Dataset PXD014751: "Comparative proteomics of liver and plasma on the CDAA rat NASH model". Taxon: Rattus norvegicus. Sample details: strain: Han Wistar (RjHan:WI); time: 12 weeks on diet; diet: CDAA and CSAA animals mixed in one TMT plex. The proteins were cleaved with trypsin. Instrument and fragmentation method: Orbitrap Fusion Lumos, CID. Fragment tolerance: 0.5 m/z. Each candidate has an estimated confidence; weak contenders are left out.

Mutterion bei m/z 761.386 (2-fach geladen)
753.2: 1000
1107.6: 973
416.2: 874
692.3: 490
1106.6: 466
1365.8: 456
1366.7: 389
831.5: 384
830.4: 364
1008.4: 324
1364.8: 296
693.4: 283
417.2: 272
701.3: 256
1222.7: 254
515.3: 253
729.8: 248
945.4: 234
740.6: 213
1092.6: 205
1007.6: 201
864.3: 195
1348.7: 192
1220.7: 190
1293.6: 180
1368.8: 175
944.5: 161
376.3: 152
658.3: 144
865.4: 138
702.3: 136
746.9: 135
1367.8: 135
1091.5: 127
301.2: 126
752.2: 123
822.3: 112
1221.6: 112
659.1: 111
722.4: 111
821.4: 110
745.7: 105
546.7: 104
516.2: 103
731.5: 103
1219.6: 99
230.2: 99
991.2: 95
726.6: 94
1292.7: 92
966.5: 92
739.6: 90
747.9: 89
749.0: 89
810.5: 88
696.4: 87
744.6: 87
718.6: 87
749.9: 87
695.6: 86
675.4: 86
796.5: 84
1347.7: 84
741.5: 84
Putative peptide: (tmt)-ADVWENFQQR (prob. 99%)
Mods: a TMT 6/10/11-plex tag on the N-terminus; Chemical formula: C65[13C]4H101N18[15N]O20; Calculated mass: 1520.7575 Da; Intensity explained: 33%; Organism: Rattus norvegicus; Precursor neutral mass: 1520.757 Da; Order taken from the database: none
Peak labels: 692.3: y5 | 821.4: y6 | 1007.6: y7 | 1106.6: y8 | 301.2: b1 | 416.2: b2 | 515.3: b3 | 701.3: b4 | 830.4: b5 | 944.5: b6 | 1091.5: b7 | 1219.6: b8 | 1347.7: b9 | 417.2: b2 isotope | 516.2: b3 isotope | 693.4: y5 isotope | 702.3: b4 isotope